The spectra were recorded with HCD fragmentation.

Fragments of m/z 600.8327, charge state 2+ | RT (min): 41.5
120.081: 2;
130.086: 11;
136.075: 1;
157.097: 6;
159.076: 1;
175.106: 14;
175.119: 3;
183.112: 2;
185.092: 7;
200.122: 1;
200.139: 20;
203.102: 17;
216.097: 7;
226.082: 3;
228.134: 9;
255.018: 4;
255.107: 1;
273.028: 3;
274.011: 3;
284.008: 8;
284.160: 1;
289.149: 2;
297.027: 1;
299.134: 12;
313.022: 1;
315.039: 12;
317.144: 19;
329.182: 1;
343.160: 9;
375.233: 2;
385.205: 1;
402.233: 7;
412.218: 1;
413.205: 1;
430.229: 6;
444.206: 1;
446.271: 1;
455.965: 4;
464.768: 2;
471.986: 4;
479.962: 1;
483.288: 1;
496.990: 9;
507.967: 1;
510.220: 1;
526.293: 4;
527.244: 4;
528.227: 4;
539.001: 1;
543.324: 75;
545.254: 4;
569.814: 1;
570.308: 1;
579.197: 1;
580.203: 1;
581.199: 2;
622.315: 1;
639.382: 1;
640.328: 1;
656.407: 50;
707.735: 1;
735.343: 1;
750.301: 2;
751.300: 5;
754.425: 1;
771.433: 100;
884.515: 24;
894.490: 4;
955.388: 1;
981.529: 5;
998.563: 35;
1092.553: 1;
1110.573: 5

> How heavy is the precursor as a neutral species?
A neutral mass of 1199.651 Da follows from (m/z − 1.00728) × 2.

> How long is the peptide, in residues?
11 residues in total.

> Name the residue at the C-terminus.
Arginine, i.e. R.

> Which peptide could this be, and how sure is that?
TTNIDLPASLR, near certain, 99%

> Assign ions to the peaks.
175.119 y1 | 375.233 y3 | 446.271 y4 | 543.324 y5 | 656.407 y6 | 771.433 y7 | 884.515 y8 | 998.563 y9 | 203.102 b2 | 317.144 b3 | 430.229 b4 | 545.254 b5 | 526.293 y5-NH3 | 639.382 y6-NH3 | 981.529 y9-NH3 | 185.092 b2-H2O | 299.134 b3-H2O | 412.218 b4-H2O | 413.205 b4-NH3 | 527.244 b5-H2O | 528.227 b5-NH3 | 640.328 b6-H2O | 175.106 a2 | 289.149 a3 | 402.233 a4 | 159.076 internal AS | 200.139 internal NI-CO | 216.097 internal TN | 228.134 internal NI | 329.182 internal TNI | 343.160 internal NID | 444.206 internal TNID

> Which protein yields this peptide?
Arginine/serine-rich protein 1 (RSRP1, Q9BUV0), residues 192 to 202.

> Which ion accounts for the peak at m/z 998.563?
The peak at m/z 998.563 is the ion y9, which here means the last 9 residues (NIDLPASLR), charge 1+.